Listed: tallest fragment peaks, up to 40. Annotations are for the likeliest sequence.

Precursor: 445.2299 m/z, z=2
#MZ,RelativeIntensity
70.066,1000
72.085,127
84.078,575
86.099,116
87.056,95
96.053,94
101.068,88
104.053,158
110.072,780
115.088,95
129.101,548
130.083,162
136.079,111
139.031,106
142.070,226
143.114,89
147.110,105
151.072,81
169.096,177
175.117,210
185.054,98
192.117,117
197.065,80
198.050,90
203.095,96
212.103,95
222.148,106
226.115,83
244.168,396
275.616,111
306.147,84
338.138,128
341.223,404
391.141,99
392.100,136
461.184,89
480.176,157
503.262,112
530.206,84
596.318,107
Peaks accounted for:
147.110 → y1
244.168 → y2
341.223 → y3
212.103 → b2
129.101 → y1-H2O
130.083 → y1-NH3
461.184 → b4-NH3
70.066 → imm(P)
84.078 → imm(K-NH3)
87.056 → imm(N)
110.072 → imm(H)
Likeliest peptide: PNEHAPPK
Certainty: high
PTMs: none
Formula: C39H60N12O12
Calculated monoisotopic mass: 888.4454 Da
Precursor error: -0.1 ppm
Share of listed intensity explained: 56%
Cleavages seen: 4 of 7
Protein: Uncharacterized protein LOC102654309 (LOC102654309, A0A7M7KYA4)
Protein's organism: Apis mellifera
Neutral mass: 888.445 Da
Residues the ladder does not order: P1-N2, E3-A5

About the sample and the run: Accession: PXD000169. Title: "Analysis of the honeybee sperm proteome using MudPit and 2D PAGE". Sample source (organism): Apis mellifera. Conditions of this sample: material: sperm; time: adult male, 2-3 weeks after emergence; method: MudPIT, strong cation exchange then C18, Agilent QTOF. Cleavage enzyme: trypsin.